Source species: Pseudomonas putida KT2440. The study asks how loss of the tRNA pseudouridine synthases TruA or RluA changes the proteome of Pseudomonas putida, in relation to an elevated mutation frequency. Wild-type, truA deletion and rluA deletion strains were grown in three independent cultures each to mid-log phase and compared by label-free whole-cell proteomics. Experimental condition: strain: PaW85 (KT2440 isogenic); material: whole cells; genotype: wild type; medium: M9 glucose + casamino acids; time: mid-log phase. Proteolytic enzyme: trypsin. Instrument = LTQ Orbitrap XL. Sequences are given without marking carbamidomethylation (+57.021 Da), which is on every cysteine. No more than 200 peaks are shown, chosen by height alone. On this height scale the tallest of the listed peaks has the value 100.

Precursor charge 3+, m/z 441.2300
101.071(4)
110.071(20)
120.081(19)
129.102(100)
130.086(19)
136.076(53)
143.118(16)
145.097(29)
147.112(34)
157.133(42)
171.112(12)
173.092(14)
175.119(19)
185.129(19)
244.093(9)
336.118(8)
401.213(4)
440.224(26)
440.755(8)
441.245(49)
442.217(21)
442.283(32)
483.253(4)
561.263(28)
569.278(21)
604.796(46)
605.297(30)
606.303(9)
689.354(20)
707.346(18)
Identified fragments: 147.112 is y1 +K; 561.263 is y5; 689.354 is y6 +K; 483.253 is y8^2 +YL; 569.278 is y10^2 +GD; 604.796 is y11^2 +A; 185.129 is b2 +IA; 129.102 is y1-H2O; 130.086 is y1-NH3; 401.213 is b8-NH3^2; 157.133 is a2; 244.093 is int. AGD; 336.118 is int. GDY; 101.071 is immonium Q; 136.076 is immonium Y; 605.297 is y11^2+i
Proposed sequence: IAGDYLKGQNDK
Estimated confidence: 99%
Other contenders: -
Elemental formula: C57H92N16O20 | Monoisotopic mass: 1320.6674 Da | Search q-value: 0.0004 | Source protein: Uncharacterized protein (PP_5737, A0A140FWU0) | Protein positions: 142-153 | Taxon: Pseudomonas putida | Order taken from the database: G3-D4, Y5-L6, G8-D11